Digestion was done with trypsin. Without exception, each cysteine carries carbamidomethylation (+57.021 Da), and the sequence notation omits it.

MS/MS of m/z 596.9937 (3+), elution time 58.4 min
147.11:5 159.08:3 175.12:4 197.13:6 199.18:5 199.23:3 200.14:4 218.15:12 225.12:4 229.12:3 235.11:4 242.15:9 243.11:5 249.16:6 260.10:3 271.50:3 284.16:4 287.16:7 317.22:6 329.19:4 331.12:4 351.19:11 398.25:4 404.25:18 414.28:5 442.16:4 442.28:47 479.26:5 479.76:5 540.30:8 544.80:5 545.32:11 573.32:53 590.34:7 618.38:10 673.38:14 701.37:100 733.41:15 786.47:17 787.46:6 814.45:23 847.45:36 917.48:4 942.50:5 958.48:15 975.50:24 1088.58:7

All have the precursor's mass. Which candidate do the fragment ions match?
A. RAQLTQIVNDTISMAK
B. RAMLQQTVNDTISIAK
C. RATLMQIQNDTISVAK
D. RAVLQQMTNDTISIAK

Candidate C.

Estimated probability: 99%
Assigned peaks:
701.37,b6
573.32,b5
442.28,b4
847.45,y8
975.50,y9
814.45,b7
404.25,y4
786.47,a7
733.41,y7
958.48,y9-NH3
673.38,a6
218.15,y2
545.32,a5
351.19,b6²⁺
618.38,y6
242.15,internal QI
287.16,b5²⁺
1088.58,y10
317.22,y3
479.76,y9-H2O²⁺ isotope
544.80,y10²⁺
479.26,y9-H2O²⁺
147.11,y1
414.28,a4
243.11,internal QN
329.19,b3
200.14,y2-H2O
260.10,internal MQ